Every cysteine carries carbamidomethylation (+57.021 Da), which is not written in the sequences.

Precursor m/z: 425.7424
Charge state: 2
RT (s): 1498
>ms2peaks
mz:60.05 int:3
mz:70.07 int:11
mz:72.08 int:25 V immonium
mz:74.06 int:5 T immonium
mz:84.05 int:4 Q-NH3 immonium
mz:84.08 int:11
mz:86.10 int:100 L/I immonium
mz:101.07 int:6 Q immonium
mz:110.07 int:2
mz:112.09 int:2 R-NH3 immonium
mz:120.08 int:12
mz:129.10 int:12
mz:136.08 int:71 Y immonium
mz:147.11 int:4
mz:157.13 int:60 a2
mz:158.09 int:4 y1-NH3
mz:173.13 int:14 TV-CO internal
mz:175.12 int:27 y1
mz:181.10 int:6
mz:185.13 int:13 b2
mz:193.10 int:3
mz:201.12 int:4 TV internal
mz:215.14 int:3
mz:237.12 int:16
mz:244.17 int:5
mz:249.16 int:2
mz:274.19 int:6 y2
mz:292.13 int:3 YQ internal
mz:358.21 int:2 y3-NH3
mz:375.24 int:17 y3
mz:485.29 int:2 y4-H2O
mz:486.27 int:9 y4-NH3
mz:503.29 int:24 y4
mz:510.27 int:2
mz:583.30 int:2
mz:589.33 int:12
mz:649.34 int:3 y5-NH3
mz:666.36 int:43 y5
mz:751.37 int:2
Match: ALYQTVR [confident, 99%]
Monoisotopic mass: 849.4709 Da
Bond coverage: 5 of 6
Protein's organism: Leishmania mexicana
Observed mass: 849.470 Da

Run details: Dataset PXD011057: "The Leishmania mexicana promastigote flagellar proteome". This sample is of Leishmania mexicana MHOM/GT/2001/U1103 origin. Sample details: run type: fraction series; time: promastigote stage; material: deflagellated cell bodies; extract: detergent-soluble (1% octylglucoside supernatant); fraction: gel slice 3. Cleaved with trypsin. The instrument was Q Exactive.